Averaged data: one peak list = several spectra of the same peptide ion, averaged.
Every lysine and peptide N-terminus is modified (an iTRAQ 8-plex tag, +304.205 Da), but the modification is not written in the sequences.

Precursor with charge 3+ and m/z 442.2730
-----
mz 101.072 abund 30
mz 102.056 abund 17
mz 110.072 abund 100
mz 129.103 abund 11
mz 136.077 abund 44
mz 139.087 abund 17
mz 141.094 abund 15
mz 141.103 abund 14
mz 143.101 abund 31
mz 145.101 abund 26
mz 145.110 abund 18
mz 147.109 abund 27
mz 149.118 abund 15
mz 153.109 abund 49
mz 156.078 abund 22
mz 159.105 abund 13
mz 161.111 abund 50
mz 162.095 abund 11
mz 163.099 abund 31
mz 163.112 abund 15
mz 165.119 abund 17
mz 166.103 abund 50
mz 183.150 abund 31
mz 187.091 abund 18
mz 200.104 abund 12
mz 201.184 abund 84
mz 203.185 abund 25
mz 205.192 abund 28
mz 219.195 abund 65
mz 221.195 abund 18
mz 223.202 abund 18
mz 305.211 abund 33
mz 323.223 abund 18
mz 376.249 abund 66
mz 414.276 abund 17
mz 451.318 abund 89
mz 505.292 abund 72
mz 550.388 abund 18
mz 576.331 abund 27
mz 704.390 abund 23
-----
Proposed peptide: AEAQAVK, 99%
Mods: only the fixed ones
Monoisotopic mass: 1323.7972 Da
Bond coverage: 6 of 6
Protein match: 3-oxoacyl-[acyl-carrier-protein] synthase 2 (fabF, P0AAI5)
Position in protein: 314-320
Stretches of unproven order: none
What each peak is: 451.318 y1+; 550.388 y2+; 376.249 b1+; 505.292 b2+; 576.331 b3+; 704.390 b4+; 101.072 imm Q; 102.056 imm E; 305.211 intact tag

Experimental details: Sample origin: Escherichia coli. Acquired with HCD fragmentation.